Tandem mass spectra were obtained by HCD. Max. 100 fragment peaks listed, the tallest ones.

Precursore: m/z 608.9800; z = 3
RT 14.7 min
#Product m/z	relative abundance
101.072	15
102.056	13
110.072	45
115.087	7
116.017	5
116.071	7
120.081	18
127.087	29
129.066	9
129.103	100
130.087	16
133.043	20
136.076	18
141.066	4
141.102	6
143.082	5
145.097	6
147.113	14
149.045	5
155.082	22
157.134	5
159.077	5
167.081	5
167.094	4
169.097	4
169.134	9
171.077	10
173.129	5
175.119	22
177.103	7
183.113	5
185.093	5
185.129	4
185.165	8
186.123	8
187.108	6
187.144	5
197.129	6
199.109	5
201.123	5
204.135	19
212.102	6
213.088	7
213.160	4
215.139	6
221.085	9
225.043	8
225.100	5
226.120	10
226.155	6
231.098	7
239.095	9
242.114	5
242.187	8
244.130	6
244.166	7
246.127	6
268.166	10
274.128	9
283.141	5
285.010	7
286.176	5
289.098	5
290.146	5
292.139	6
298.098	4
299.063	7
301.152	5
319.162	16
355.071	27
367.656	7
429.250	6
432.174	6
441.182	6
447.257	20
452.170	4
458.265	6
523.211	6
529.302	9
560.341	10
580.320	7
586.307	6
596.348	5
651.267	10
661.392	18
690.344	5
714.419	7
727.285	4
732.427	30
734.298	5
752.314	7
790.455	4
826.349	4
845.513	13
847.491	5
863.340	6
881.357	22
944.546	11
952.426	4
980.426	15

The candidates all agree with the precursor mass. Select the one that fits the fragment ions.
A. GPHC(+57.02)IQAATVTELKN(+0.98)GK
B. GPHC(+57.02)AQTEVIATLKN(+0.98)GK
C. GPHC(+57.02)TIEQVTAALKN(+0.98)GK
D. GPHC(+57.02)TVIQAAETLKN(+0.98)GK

B, sequence GPHC(+57.02)AQTEVIATLKN(+0.98)GK. b and y ion matches: 8 for A, 17 for B, 9 for C and 9 for D.

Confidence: almost certain
Peaks accounted for:
101.072,imm. Q
102.056,imm. E
110.072,imm. H
127.087,a2
129.103,y1-H2O
130.087,y1-NH3
133.043,imm. C(cam)
147.113,y1
155.082,b2
186.123,y2-H2O
187.108,y2-NH3
204.135,y2
268.166,internal IAT-H2O
274.128,b3-H2O
286.176,internal IAT
292.139,b3
301.152,y3-H2O
319.162,y3
367.656,b7-H2O^2
429.250,y4-H2O
432.174,b8-H2O^2
441.182,b8^2
447.257,y4
452.170,b4
523.211,b5
560.341,y5
651.267,b6
661.392,y6
714.419,y7-H2O
732.427,y7
734.298,b7-H2O
752.314,b7
845.513,y8
863.340,b8-H2O
881.357,b8
952.426,a9
980.426,b9